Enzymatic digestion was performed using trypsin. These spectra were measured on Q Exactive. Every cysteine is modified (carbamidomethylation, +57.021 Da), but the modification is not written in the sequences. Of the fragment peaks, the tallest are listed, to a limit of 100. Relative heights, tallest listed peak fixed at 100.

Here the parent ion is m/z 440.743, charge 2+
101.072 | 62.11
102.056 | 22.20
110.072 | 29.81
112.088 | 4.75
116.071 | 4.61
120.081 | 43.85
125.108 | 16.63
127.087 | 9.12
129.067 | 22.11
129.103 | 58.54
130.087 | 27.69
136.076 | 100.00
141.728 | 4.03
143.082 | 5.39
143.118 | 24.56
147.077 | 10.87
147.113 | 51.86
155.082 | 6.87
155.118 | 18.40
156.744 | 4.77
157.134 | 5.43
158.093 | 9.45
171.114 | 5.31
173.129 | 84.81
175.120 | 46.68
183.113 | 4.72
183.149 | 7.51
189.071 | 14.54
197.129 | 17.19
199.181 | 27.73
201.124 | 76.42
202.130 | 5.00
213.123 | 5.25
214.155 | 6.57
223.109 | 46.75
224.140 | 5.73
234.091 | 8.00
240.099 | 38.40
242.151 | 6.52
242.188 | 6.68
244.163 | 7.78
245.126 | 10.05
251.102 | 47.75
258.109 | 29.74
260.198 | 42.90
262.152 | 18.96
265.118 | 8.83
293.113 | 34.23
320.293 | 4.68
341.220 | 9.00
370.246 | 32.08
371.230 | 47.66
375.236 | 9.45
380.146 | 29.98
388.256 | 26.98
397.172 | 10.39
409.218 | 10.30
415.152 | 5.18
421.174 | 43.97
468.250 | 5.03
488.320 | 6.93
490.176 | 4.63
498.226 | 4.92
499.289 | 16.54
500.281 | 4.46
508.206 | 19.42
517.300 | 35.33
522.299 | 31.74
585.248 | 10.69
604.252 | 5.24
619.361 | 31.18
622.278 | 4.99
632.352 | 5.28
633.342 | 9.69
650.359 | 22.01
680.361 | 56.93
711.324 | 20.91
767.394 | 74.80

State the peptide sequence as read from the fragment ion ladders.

The precursor ion at m/z 440.743 carries charge 2+, so its neutral mass is 879.471 Da.

y ladder (C-terminus first), start = water + proton (19.018):
y1 147.113: +128.095 = K
y2 260.198: +113.085 = L/I
y3 388.256: +128.058 = Q
y4 517.300: +129.044 = E
y5 680.361: +163.061 = Y
y6 767.394: +87.033 = S
Beyond the last y ion, up to the whole peptide (MH+): 113.08 = L/I

The matching sequence is LSYEQLK, which has a calculated mass of 879.470 Da. These steps cannot tell L from I.

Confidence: 0.99
Fragment annotation: imm(Q) at 101.072 | imm(E) at 102.056 | y1-H2O at 129.103 | y1-NH3 at 130.087 | imm(Y) at 136.076 | y1 at 147.113 | a2 at 173.129 | b2-H2O at 183.113 | b2 at 201.124 | y2-H2O at 242.188 | y2 at 260.198 | y3-H2O at 370.246 | y3-NH3 at 371.230 | internal-SYE at 380.146 | y3 at 388.256 | internal-YEQ at 421.174 | y4-H2O at 499.289 | internal-SYEQ at 508.206 | y4 at 517.300 | y5 at 680.361 | y6 at 767.394